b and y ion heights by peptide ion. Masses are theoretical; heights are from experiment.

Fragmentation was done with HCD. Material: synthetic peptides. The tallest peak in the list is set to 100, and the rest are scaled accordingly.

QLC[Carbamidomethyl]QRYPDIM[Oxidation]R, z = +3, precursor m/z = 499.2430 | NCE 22
627.790; 100 = y9(2+)
647.318; 75 = y5
547.774; 62 = y8(2+)
483.745; 50 = y7(2+)
324.163; 25 = y5(2+)
550.265; 19 = y4
849.404; 19 = b6
242.150; 12 = b2
435.238; 12 = y3
684.332; 12 = y10(2+)

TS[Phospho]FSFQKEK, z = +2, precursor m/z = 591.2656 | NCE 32
766.409; 100 = y6
679.377; 45 = y5
147.113; 38 = y1
404.250; 20 = y3
276.155; 18 = y2
532.309; 18 = y4
913.478; 14 = y7
457.243; 9 = y7(2+)
383.708; 6 = y6(2+)
269.053; 4 = b2

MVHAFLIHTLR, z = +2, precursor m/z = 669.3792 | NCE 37
970.583; 100 = y8
899.546; 89 = y7
368.175; 64 = b3
175.119; 35 = y1
752.478; 30 = y6
639.394; 26 = y5
554.325; 24 = y9(2+)
526.310; 23 = y4
1107.642; 19 = y9
439.212; 13 = b4
699.365; 10 = b6

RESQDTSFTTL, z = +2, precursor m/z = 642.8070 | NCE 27
233.150; 100 = y2
951.417; 76 = b8
1052.464; 64 = b9
804.348; 53 = b7
526.736; 28 = b9(2+)
717.316; 26 = b6
616.269; 21 = b5
334.197; 16 = y3
132.102; 14 = y1
1153.512; 12 = b10
501.242; 7 = b4
476.212; 4 = b8(2+)
359.162; 3 = b6(2+)
402.678; 3 = b7(2+)
481.266; 3 = y4
577.260; 3 = b10(2+)
286.151; 2 = b2
373.183; 2 = b3

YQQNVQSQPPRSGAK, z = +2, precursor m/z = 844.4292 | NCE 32
712.410; 100 = y7
1055.559; 47 = y10
927.501; 33 = y9
1268.671; 26 = y12
292.129; 24 = b2
1154.628; 18 = y11
1396.729; 17 = y13
633.299; 14 = b5
698.868; 11 = y13(2+)
840.469; 10 = y8
420.188; 8 = b3
534.231; 7 = b4
615.357; 7 = y6
762.898; 5 = y14(2+)
518.305; 4 = y5
634.839; 3 = y12(2+)
761.358; 3 = b6
848.390; 3 = b7
147.113; 2 = y1
275.171; 2 = y3
362.203; 2 = y4
976.448; 2 = b8

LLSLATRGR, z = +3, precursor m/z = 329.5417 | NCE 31
380.725; 100 = y7(2+)
437.267; 41 = y8(2+)
175.119; 34 = y1
337.209; 10 = y6(2+)
227.175; 9 = b2
280.667; 7 = y5(2+)
560.326; 6 = y5
232.140; 3 = y2
760.442; 3 = y7
245.148; 2 = y4(2+)
489.289; 2 = y4
673.410; 1 = y6

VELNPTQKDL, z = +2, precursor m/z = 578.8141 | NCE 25
701.383; 100 = y6
229.118; 85 = b2
928.510; 57 = y8
815.426; 44 = y7
513.267; 30 = b9(2+)
456.245; 27 = b4
342.202; 25 = b3
464.759; 18 = y8(2+)
375.224; 12 = y3
1025.526; 10 = b9
1057.552; 9 = y9
529.280; 8 = y9(2+)
132.102; 7 = y1
247.129; 7 = y2
351.195; 7 = y6(2+)
910.499; 6 = b8
503.282; 5 = y4
604.330; 4 = y5
782.404; 4 = b7
455.753; 3 = b8(2+)
408.217; 2 = y7(2+)